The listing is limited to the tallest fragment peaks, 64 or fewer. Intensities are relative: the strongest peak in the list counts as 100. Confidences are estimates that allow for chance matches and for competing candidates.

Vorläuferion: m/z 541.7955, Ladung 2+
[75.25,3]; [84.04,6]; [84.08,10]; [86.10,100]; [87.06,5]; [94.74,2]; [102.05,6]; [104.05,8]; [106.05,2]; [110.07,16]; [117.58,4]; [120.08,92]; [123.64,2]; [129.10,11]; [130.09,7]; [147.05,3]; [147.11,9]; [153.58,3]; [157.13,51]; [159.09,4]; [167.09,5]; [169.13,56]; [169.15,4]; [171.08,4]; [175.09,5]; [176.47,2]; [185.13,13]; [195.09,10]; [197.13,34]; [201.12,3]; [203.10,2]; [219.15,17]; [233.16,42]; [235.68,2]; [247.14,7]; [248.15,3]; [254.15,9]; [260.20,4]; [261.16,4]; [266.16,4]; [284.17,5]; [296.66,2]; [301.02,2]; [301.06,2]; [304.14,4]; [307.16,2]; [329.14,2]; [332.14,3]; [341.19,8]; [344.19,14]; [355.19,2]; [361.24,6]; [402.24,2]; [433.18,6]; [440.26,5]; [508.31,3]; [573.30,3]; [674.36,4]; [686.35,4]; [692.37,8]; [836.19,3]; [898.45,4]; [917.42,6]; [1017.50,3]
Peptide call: LAFLGFTDAK
Match confidence: 60%
Observed mass: 1081.576 Da
What each peak is: 147.11 [y(1)+] | 898.45 [y(8)+] | 185.13 [b(2)+] | 129.10 [y(1)-H2O+] | 130.09 [y(1)-NH3+] | 201.12 [y(2)-NH3+] | 157.13 [a(2)+] | 233.16 [internal-FL-CO] | 261.16 [internal-FL] | 84.08 [imm K-NH3] | 86.10 [imm L/I] | 120.08 [imm F]

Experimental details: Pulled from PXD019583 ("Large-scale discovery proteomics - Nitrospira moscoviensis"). Sample: Nitrospira moscoviensis. Conditions of this sample: run type: fraction series; strain: M-1; genome: NZ_CP011801.1; material: cells; medium: NOB mineral salts medium with nitrite; setting: membrane bioreactor, steady state; extract: soluble protein fraction, high pH reversed-phase fractionated; fraction: high pH fraction 7. Protein cleavage by trypsin. The mass spectrometer used for acquisition was Q Exactive.